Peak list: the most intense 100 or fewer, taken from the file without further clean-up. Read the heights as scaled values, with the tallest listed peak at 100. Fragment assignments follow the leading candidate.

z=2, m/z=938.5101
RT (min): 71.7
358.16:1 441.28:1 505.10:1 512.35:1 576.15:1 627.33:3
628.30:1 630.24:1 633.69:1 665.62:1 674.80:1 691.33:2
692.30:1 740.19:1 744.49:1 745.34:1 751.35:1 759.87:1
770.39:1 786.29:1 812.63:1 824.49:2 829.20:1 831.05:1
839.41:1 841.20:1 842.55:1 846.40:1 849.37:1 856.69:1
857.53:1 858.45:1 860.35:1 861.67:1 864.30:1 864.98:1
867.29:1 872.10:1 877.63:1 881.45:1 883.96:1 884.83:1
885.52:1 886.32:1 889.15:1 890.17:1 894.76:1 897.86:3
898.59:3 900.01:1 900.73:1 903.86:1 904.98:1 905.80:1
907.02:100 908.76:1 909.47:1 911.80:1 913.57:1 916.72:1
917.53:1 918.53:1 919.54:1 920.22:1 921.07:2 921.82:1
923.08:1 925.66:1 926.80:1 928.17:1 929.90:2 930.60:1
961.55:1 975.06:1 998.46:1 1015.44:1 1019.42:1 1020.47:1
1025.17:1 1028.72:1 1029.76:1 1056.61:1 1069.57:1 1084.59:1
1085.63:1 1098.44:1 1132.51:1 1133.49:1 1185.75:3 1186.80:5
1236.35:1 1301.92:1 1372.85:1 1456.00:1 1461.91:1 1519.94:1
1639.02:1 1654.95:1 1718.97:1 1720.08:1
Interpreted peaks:
1185.75 → y10
691.33 → b4
692.30 → b4 isotope
Potential peptides:
1. [+229.1629]-QM[+15.9949]ADTGK[+42.0106]LNTLLQR (confidence 0.60)
Neutral mass: 1875.006 Da

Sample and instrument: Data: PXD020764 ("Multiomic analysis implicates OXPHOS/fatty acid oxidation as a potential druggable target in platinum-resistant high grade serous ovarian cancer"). Organism: Homo sapiens. Sample conditions: material: cells; health: high grade serous ovarian cancer; extract: acetyl-lysine peptide enrichment (acetylome); multiplexed conditions: cell line pairs (platinum-sensitive and resistant), carboplatin 8 h, 24 h or vehicle, plus bridge channel. Proteins were subjected to digestion with trypsin. Spectra were acquired by CID fragmentation; the instrument was Orbitrap Fusion. Expect fragment mass errors of up to 0.5 m/z.